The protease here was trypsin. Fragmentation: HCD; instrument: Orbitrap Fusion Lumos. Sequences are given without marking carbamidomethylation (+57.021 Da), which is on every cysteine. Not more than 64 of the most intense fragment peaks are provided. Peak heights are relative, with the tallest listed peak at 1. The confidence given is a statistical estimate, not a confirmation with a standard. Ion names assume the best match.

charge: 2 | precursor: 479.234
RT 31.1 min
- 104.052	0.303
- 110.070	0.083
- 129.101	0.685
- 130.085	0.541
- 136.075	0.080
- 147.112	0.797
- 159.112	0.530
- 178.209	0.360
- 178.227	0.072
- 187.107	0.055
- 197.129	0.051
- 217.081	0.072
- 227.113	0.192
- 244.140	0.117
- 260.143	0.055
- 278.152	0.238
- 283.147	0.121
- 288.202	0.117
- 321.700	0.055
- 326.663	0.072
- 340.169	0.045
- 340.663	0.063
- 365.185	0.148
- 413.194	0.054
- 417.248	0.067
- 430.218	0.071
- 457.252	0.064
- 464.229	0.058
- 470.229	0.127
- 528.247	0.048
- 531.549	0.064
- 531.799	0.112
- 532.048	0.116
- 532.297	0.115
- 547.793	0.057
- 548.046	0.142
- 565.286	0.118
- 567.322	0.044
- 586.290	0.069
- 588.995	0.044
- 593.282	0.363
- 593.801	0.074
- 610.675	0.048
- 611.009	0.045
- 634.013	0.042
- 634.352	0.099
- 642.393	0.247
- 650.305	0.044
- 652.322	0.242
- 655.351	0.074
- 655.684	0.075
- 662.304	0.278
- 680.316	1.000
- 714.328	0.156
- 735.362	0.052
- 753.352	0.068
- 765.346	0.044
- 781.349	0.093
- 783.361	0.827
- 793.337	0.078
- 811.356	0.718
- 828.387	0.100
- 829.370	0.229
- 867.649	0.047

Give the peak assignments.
{"147.112": "y1 +K", "278.152": "y2 +M", "365.185": "y3 +S", "528.247": "y4 +Y", "714.328": "y5 +W", "244.140": "b2 +SR", "430.218": "b3 +W", "593.282": "b4 +Y", "680.316": "b5 +S", "340.663": "b5++", "811.356": "b6 +M", "129.101": "y1-H2O", "130.085": "y1-NH3", "260.143": "y2-H2O", "227.113": "b2-NH3", "413.194": "b3-NH3", "662.304": "b5-H2O", "793.337": "b6-H2O", "565.286": "a4", "652.322": "a5", "783.361": "a6", "470.229": "precursor-H2O++", "104.052": "imm. M", "136.075": "imm. Y"}

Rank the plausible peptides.
SRWYSMK
Certainty: near certain, 99%

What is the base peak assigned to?
Ion: b5. m/z: 680.316. Corresponds to the first 5 residues (SRWYS), charge 1+.

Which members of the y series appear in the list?
y1, y2, y3, y4 and y5.

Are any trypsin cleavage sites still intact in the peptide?
The peptide has 1, after R2.

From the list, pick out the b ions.
b2, b3, b4, b5 and b6.